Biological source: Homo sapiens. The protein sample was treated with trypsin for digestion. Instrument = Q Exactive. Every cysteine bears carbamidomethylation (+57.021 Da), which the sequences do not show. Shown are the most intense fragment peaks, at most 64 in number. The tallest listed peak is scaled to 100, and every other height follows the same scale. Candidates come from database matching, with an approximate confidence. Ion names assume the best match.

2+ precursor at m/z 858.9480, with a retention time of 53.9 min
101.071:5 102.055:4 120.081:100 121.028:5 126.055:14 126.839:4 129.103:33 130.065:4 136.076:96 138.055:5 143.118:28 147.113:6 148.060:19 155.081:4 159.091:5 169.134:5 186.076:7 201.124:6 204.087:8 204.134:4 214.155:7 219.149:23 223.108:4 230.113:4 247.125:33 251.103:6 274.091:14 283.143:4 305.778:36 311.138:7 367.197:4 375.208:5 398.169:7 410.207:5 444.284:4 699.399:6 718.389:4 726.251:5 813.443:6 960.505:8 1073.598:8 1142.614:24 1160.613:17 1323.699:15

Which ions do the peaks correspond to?
102.055 = imm. E; 120.081 = imm. F; 136.076 = imm. Y; 148.060 = y1; 201.124 = LS internal; 223.108 = SY-CO internal; 230.113 = AGT internal; 247.125 = y2; 251.103 = SY internal; 283.143 = YF-CO internal; 311.138 = YF internal; 398.169 = SYF internal; 410.207 = YFV internal; 699.399 = b7; 813.443 = b8; 960.505 = b9; 1073.598 = b10; 1142.614 = b11-H2O; 1160.613 = b11; 1323.699 = b12

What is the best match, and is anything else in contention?
KAGTELVNFLSYFVE
Certainty: 99%

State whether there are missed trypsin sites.
Missed cleavages: 1; C-terminal to K1.

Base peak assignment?
Identity of m/z 120.081: imm. F - the immonium ion of phenylalanine.

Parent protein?
Apolipoprotein A-II (APOA2, P02652), residues 78 to 92.

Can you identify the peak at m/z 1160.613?
The identity of the m/z 1160.613 peak is b11: the first 11 residues (KAGTELVNFLS), charge 1+.